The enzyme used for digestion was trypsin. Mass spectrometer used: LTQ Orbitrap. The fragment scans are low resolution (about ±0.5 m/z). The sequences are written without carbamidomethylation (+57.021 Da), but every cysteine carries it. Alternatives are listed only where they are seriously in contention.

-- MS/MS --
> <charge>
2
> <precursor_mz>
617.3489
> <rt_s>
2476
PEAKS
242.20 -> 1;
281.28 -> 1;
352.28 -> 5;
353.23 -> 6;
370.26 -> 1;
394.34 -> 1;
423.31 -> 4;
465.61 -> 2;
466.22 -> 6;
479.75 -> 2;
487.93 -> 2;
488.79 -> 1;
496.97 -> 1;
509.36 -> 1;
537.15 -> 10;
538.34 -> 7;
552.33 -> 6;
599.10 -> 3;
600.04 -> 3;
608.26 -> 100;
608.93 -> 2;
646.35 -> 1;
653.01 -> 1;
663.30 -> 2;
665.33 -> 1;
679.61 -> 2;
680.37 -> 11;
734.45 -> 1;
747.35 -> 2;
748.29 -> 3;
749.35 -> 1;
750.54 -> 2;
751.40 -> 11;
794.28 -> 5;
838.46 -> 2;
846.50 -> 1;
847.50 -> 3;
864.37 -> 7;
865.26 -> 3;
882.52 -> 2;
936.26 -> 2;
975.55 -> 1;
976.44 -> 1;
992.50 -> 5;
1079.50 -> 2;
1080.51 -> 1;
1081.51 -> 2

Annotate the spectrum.
m/z 608.26: precursor-H2O^2
m/z 680.37: y6
m/z 751.40: y7
m/z 537.15: b5-NH3
m/z 466.22: b4-NH3
m/z 552.33: y5
m/z 353.23: b3-NH3
m/z 794.28: b7-NH3
m/z 992.50: y9
m/z 423.31: y4
m/z 847.50: y8-NH3
m/z 1081.51: b10

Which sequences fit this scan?
1) QLQLAQEAAQK(+6) (99%)

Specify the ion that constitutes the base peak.
Ion precursor-H2O^2 is the peak at m/z 608.26: the whole peptide after loss of water.